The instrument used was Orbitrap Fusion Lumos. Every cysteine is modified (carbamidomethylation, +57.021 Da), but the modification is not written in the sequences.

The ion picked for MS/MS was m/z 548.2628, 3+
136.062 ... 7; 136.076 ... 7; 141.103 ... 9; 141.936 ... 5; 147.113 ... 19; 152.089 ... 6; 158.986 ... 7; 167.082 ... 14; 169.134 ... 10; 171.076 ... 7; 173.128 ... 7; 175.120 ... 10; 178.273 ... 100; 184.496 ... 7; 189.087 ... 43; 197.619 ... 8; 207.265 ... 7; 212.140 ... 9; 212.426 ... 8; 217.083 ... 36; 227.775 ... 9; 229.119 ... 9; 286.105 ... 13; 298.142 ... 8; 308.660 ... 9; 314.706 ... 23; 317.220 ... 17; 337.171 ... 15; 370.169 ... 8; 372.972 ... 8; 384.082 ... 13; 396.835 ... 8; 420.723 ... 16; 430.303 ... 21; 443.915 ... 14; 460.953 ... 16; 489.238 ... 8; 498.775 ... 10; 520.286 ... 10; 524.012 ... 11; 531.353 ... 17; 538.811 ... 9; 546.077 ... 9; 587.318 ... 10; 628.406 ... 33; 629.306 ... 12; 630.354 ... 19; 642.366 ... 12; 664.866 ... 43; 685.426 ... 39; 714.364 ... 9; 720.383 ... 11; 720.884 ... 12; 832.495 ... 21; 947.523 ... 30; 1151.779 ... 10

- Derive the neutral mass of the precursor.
  First m/z − 1.00728, then × 3: 1641.767 Da.

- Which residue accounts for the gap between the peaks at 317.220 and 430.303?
  With a residue mass of 113.084, leucine or isoleucine (L/I) matches the gap of 113.083.

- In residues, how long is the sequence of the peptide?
  Number of residues: 15.

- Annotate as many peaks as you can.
  y1 147.113; y3 317.220; y4 430.303; y5 531.353; y6 628.406; y6++ 314.706; y7 685.426; y8 832.495; y9 947.523; y12++ 630.354; b2 217.083; b3 384.082; y13-H3PO4++ 664.866; b3-H3PO4 286.105; a2 189.087

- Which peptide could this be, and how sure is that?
  SES[Phospho]PSKDFGPTLGLK (98%)

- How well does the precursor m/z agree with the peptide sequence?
  Using the theoretical m/z of 548.2623, one obtains an error of +0.9 ppm.